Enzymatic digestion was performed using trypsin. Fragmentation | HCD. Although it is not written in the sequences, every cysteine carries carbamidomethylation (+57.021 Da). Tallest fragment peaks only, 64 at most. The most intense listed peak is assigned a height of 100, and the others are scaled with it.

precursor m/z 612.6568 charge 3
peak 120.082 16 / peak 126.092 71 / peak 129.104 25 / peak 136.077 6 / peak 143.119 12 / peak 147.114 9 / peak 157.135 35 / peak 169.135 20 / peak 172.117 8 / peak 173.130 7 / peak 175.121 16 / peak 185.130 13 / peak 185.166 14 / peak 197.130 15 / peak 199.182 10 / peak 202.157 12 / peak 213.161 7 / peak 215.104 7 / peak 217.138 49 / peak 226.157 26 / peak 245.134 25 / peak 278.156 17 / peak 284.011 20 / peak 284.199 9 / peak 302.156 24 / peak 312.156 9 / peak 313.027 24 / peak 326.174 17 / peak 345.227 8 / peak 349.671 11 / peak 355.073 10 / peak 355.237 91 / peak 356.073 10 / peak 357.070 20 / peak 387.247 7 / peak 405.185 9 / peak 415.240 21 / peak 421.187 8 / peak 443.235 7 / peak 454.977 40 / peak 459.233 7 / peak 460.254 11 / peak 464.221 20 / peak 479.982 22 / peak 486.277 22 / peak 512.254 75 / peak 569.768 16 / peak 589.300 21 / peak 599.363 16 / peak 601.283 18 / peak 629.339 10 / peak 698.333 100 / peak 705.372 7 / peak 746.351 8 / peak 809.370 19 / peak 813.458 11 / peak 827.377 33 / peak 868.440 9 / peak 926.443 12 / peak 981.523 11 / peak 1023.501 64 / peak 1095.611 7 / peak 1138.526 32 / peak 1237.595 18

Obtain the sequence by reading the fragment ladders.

Precursor: m/z 612.6568; charge: 3+; neutral mass: 1834.949 Da.

y ions in order from the C-terminus, measured from water plus a proton (19.018):
y1 147.114: +128.096 = K
y2 278.156: +131.042 = M
y 464.221: +186.065 = a gap consistent with W, or A + D, or E + G
y 601.283: +137.062 = H
y 698.333: +97.050 = P
y 827.377: +129.044 = E
y 926.443: +99.066 = V
y 1023.501: +97.058 = P
y 1138.526: +115.025 = D
y 1237.595: +99.069 = V
Step from the last y ion to MH+: 598.36 = a gap that this step does not resolve

b series, N-terminal residue first, counted from a proton (1.007):
b 355.237: +354.230 = a gap that this step does not resolve
b 486.277: +131.040 = M
b 599.363: +113.086 = L/I
b 813.458: +214.095 = a gap consistent with D + V

Sequence with mass gaps: [gap 354.230]MLVDPVEPH[gap 186.065]MK. Each L may be isoleucine.

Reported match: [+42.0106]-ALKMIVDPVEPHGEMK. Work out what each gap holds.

Gap 354.230 -> [+42.0106]-ALK (354.227)
Gap 186.065 -> GE (186.064)
The whole peptide comes to 1834.932 Da, against 1834.949 measured.

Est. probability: 98%
Matched peaks:
  147.114 y(1)
  278.156 y(2)
  464.221 y(4)
  601.283 y(5)
  698.333 y(6)
  349.671 y(6)^2
  827.377 y(7)
  926.443 y(8)
  1023.501 y(9)
  512.254 y(9)^2
  1138.526 y(10)
  569.768 y(10)^2
  1237.595 y(11)
  355.237 b(3)
  486.277 b(4)
  599.363 b(5)
  813.458 b(7)
  129.104 y(1)-H2O
  809.370 y(7)-H2O
  405.185 y(7)-H2O^2
  169.135 internal-PV-CO
  185.166 internal-IV-CO
  197.130 internal-PV
  213.161 internal-IV
  215.104 internal-VD
  217.138 internal-MI-CO
  245.134 internal-MI
  312.156 internal-VDP
  326.174 internal-PVE
  421.187 internal-EPHG
  459.233 internal-MIVD